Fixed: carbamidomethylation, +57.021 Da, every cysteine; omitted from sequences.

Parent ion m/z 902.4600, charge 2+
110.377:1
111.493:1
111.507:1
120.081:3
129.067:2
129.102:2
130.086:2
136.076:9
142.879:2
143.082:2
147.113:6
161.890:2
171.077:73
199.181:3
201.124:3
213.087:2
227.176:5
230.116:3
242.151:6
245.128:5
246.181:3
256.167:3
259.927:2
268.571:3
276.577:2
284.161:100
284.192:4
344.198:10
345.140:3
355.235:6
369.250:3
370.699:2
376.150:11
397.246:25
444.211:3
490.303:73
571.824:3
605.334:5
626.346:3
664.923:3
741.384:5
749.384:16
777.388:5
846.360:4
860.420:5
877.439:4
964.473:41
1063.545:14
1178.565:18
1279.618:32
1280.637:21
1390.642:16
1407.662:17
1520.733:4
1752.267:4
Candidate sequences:
  [+42.0106]-QLLQTDVSQGSDPFVK [very high]
Molecular formula: C79H126N20O28
Monoisotopic mass: 1802.9050 Da
Error: +0.2 ppm
Bonds covered: 13 of 15
Protein match: Synaptotagmin-17 (SYT17, Q9BSW7)
Neutral mass: 1802.905 Da
Ions assigned:
- 147.113: y1 +K
- 246.181: y2 +V
- 490.303: y4 +PF
- 605.334: y5 +D
- 749.384: y7 +GS
- 877.439: y8 +Q
- 964.473: y9 +S
- 1063.545: y10 +V
- 1178.565: y11 +D
- 1279.618: y12 +T
- 1407.662: y13 +Q
- 171.077: b1 +[+42.0106]-Q
- 284.161: b2 +L
- 397.246: b3 +L
- 626.346: b5 +QT
- 741.384: b6 +D
- 129.102: y1-H2O
- 130.086: y1-NH3
- 860.420: y8-NH3
- 1390.642: y13-NH3
- 143.082: a1
- 256.167: a2
- 369.250: a3
- 199.181: int. LL-CO
- 213.087: int. DP
- 227.176: int. LL
- 230.116: int. QT
- 242.151: int. LQ
- 245.128: int. PF
- 344.198: int. PFV
- 345.140: int. QTD
- 355.235: int. LLQ
- 444.211: int. QTDV
- 120.081: F immonium

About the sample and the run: In terms of species, the sample is from Homo sapiens. Proteolysis was carried out with trypsin. Fragmentation by HCD.